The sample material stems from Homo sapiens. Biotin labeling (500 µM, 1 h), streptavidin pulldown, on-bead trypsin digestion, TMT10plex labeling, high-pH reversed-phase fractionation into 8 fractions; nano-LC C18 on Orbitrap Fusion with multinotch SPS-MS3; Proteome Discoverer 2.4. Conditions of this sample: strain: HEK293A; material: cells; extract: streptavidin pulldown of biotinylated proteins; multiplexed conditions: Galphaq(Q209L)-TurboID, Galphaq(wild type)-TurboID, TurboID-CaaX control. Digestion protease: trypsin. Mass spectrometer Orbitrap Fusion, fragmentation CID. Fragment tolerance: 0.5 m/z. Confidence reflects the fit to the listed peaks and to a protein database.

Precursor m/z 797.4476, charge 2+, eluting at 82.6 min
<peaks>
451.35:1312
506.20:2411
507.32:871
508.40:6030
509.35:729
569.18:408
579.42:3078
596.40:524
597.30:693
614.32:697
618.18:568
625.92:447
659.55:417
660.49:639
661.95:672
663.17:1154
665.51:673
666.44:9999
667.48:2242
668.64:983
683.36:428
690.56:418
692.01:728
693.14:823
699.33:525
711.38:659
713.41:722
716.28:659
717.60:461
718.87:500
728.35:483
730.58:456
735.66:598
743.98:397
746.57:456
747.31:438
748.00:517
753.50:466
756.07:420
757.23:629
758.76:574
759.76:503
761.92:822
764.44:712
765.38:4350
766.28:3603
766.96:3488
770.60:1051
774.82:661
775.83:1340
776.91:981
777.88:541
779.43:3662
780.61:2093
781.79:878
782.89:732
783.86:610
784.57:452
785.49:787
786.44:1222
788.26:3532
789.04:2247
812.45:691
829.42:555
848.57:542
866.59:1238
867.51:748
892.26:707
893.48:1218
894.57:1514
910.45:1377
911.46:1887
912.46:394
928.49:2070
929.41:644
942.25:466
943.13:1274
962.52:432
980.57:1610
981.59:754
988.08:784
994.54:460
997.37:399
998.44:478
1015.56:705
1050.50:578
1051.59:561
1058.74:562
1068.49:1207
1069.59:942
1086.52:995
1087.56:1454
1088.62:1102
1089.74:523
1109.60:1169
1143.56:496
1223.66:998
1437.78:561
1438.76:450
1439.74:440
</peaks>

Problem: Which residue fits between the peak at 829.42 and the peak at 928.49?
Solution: That is a gap of 99.07, so it matches valine (V) (residue mass 99.07).

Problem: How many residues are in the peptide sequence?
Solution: Number of residues: 13.

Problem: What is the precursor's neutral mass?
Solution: That works out to 1592.881 Da: (m/z − 1.00728) × 2.

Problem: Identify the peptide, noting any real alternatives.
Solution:
1) TGVLNENTVSAGK[TMTpro], probability 99%

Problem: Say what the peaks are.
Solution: 451.35 is y1, 508.40 is y2, 579.42 is y3, 666.44 is y4, 765.38 is y5, 866.59 is y6, 980.57 is y7, 1109.60 is y8, 1223.66 is y9, 614.32 is b6, 728.35 is b7, 829.42 is b8, 928.49 is b9, 1015.56 is b10, 1086.52 is b11, 1143.56 is b12, 848.57 is y6-18, 962.52 is y7-18, 596.40 is b6-18, 597.30 is b6-17, 711.38 is b7-17, 812.45 is b8-17, 910.45 is b9-18, 911.46 is b9-17, 998.44 is b10-17, 1068.49 is b11-18, 788.26 is prec-18^2, 509.35 is y2 isotope, 667.48 is y4 isotope, 867.51 is y6 isotope, 912.46 is b9-17 isotope, 929.41 is b9 isotope, 981.59 is y7 isotope

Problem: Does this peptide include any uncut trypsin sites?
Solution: There are none.

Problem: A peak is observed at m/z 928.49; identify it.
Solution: Assignment for m/z 928.49: b9, i.e. the first 9 residues (TGVLNENTV), charge 1+.

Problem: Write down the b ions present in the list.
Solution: b6, b7, b8, b9, b10, b11 and b12.